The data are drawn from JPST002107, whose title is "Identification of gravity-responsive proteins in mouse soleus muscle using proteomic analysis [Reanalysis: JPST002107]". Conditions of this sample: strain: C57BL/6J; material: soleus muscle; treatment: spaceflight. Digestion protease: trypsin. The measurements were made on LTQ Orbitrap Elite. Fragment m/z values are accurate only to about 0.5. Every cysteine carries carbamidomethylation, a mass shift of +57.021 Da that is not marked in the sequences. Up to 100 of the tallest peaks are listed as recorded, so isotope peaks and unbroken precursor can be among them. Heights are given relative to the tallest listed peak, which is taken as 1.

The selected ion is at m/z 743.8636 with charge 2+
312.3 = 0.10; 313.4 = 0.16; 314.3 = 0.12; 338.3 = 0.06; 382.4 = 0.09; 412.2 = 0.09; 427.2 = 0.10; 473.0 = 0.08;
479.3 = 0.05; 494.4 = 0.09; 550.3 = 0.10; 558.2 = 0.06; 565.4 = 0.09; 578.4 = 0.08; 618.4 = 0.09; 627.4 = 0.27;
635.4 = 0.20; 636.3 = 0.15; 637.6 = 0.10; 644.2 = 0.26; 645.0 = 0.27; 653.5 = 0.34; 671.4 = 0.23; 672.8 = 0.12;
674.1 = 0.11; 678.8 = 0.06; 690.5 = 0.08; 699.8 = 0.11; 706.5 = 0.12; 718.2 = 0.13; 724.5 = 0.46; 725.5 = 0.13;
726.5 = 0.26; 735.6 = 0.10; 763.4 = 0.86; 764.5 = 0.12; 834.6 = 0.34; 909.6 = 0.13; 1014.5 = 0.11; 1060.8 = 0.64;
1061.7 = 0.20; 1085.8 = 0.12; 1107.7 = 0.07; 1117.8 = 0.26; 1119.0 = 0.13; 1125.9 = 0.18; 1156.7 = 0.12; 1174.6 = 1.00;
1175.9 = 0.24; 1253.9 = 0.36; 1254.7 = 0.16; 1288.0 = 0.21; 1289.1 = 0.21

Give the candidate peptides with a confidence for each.
AQIGGPEAGKSEQSGA
Conf.: 99%

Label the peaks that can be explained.
* 1174.6 = y13
* 763.4 = y8
* 1060.8 = y11
* 724.5 = b8
* 1253.9 = b13
* 653.5 = b7
* 834.6 = y9
* 1117.8 = y12
* 1289.1 = y14 isotope
* 1288.0 = y14
* 635.4 = b7-H2O
* 1061.7 = y11 isotope
* 1125.9 = b12
* 1254.7 = b13 isotope
* 313.4 = b3
* 1119.0 = y12 isotope
* 725.5 = b8 isotope
* 909.6 = b10
* 1156.7 = y13-H2O
* 706.5 = y7
* 427.2 = b5
* 382.4 = y8++
* 578.4 = y6
* 1107.7 = b12-H2O

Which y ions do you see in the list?
y6, y7, y8, y9, y11, y12, y13 and y14.

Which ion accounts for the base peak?
The peak at m/z 1174.6 comes from y13, that is, the last 13 residues (GGPEAGKSEQSGA), charge 1+.

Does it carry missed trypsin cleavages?
1, namely after K10.

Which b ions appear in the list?
b3, b5, b7, b8, b10, b12 and b13.